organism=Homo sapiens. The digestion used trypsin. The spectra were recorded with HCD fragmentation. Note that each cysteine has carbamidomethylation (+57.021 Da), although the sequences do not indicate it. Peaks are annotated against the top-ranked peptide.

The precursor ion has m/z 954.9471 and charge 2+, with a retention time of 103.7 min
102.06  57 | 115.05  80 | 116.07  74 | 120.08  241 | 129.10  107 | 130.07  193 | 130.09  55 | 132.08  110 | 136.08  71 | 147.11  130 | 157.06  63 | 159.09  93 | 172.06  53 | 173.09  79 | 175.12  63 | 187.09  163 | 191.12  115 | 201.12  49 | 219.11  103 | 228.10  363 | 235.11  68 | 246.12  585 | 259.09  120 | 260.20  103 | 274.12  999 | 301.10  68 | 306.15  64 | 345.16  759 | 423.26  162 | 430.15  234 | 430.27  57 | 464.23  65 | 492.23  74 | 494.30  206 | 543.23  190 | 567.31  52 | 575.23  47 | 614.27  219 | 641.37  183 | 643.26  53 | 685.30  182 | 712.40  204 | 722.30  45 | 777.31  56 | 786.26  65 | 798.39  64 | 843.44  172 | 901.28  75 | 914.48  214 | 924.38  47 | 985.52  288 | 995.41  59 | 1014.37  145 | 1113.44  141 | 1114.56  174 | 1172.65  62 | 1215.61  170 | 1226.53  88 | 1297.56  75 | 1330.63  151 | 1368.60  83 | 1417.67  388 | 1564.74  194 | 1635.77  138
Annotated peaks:
y1 +K: 147.11
y2 +L: 260.20
y3 +Y: 423.26
y4 +A: 494.30
y5 +F: 641.37
y6 +A: 712.40
y7 +M: 843.44
y8 +A: 914.48
y9 +A: 985.52
y10 +E: 1114.56
y11 +T: 1215.61
y12 +D: 1330.63
y13 +S: 1417.67
y14 +F: 1564.74
y15 +A: 1635.77
b2 +SW: 274.12
b3 +A: 345.16
b4 +F: 492.23
b8: 924.38
b9 +A: 995.41
y1-H2O: 129.10
y1-NH3: 130.09
a2: 246.12
a4: 464.23
AF-CO internal: 191.12
AF internal: 219.11
FS internal: 235.11
AFS internal: 306.15
immonium E: 102.06
immonium F: 120.08
immonium Y: 136.08
immonium W: 159.09
Rank 1: SWAFSDTEAAMAFAYLK - 0.99
Modified residues: none; Chemical formula: C89H125N19O26S; Calculated mass: 1907.8764 Da; Matched intensity: 65%; Bond coverage: 15 of 16; From protein: tRNA (34-2'-O)-methyltransferase regulator WDR6 (WDR6, Q9NNW5); Observed mass: 1907.880 Da; Order taken from the database: S1-W2